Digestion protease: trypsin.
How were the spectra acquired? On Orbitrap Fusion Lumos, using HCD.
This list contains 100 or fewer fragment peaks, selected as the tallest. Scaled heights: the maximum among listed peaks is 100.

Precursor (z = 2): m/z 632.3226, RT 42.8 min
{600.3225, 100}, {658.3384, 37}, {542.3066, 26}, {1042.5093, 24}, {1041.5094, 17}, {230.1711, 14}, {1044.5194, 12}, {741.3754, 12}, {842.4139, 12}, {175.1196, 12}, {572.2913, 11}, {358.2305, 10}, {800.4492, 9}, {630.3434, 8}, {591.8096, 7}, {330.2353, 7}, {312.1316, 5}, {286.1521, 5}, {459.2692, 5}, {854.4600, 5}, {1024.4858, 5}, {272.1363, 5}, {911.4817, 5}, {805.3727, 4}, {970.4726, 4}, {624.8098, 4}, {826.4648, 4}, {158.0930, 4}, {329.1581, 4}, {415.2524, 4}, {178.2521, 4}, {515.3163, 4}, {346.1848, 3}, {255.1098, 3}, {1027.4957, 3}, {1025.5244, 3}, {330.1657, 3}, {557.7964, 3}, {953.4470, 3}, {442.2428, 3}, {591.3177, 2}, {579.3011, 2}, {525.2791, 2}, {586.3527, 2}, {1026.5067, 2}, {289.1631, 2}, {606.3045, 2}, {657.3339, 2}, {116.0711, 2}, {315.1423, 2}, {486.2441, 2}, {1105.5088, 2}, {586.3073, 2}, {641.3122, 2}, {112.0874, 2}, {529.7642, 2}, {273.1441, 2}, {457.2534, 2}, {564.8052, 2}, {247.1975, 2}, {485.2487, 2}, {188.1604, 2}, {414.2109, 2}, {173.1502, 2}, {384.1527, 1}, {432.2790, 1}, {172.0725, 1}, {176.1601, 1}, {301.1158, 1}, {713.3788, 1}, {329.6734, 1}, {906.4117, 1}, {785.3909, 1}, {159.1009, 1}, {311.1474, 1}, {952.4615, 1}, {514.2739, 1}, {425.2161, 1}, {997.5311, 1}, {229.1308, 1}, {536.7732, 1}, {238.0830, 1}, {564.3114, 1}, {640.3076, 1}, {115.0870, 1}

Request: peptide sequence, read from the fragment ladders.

The precursor ion (m/z 632.3226, charge 2+) has a neutral mass of 1262.631 Da.

y series (read from the C-terminus; start 19.018, water plus a proton):
y1 175.1196: +156.1018 = R
y2 289.1631: +114.0435 = N
y3 346.1848: +57.0217 = G
y4 459.2692: +113.0844 = L/I
y5 606.3045: +147.0353 = M(+15.99)
y? 906.4117: +300.1072 = possibly H + Y, or N + W (order not shown)
Going from the last y ion to the whole peptide (MH+): 357.23 = Q with the terminal +229.16

For the b series, read from the N-terminus and start from a proton (1.007):
b1 358.2305: +357.2232 = Q with the terminal +229.16
b2 415.2524: +57.0219 = G
b4 658.3384: +243.0860 = possibly D + Q, or E + N, or G + W (order not shown)
b5 805.3727: +147.0343 = M(+15.99)

Sequence with mass gaps: (+229.16)-QG<gap 243.0860>M(+15.99)LGNR. L = Leu or Ile.

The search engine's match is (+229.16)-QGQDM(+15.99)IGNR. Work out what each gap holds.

- QD: calculated 243.086, observed 243.0860
The whole peptide comes to 1262.624 Da, against 1262.631 measured.

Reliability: 0.99
Peaks accounted for:
ion	m/z
y1	175.1196
y2	289.1631
y3	346.1848
y4	459.2692
y5	606.3045
y8	906.4117
b1	358.2305
b2	415.2524
b4	658.3384
b5	805.3727
y1-NH3	158.0930
y2-NH3	272.1363
y3-NH3	329.1581
y4-NH3	442.2428
y5-CH4SO	542.3066
y6-CH4SO	657.3339
y7-CH4SO	785.3909
y8-CH4SO	842.4139
b4-NH3	641.3122
b5-CH4SO	741.3754
b6-CH4SO	854.4600
b7-CH4SO	911.4817
b8-CH4SO	1025.5244
a1	330.2353
a3	515.3163
a4	630.3434
p-CH4SO^2+	600.3225
int. GQD	301.1158
imm(R-NH3)	112.0874
cleaved tag	230.1711